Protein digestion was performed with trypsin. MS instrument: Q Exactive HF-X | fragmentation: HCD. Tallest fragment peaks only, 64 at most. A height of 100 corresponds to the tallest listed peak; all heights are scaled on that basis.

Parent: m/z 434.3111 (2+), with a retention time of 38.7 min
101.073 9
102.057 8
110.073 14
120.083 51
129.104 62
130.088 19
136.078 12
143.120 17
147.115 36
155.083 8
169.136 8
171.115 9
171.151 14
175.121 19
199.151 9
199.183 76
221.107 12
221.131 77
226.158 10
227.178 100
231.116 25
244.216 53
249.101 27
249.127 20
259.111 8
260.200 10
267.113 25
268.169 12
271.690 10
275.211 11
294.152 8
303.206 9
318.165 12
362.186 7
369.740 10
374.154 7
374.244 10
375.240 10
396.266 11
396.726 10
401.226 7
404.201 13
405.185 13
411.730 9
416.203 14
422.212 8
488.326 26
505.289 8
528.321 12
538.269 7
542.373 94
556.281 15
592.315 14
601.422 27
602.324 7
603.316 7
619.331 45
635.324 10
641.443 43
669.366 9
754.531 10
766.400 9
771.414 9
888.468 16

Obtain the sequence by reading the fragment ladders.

The precursor ion at m/z 434.3111 carries charge 2+, so its neutral mass is 866.608 Da.

y-ion ladder, read starting at the C-terminus, from H2O plus a proton (19.018):
y1 147.115: +128.097 = K
y2 275.211: +128.096 = K
y? 542.373: +267.162 = a gap, left open
y? 641.443: +99.070 = V
y? 754.531: +113.088 = L/I
How far from the last y ion to MH+? 113.08 = L/I

Sequence with mass gaps: LLV[267.162]KK. Read L as L or I.

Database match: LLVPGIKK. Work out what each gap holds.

The gap of 267.162 is PGI, calculated 267.158.
Peptide mass: 866.595 Da (calculated).

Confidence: 0.98
Fragment matches: {"y1-H2O": 129.104, "y1-NH3": 130.088, "y1": 147.115, "a2": 199.183, "b2": 227.178, "PGI internal": 268.169, "y5++": 271.690, "y2": 275.211, "PGIK internal": 396.266, "y5": 542.373, "y6": 641.443, "y7": 754.531}
Likely co-fragmented peptide: TFNMAGVK/2 at m/z 434.23, with b2 249.127, y3 303.206, y4 374.244, y5 505.289, y6 619.331, y7 766.400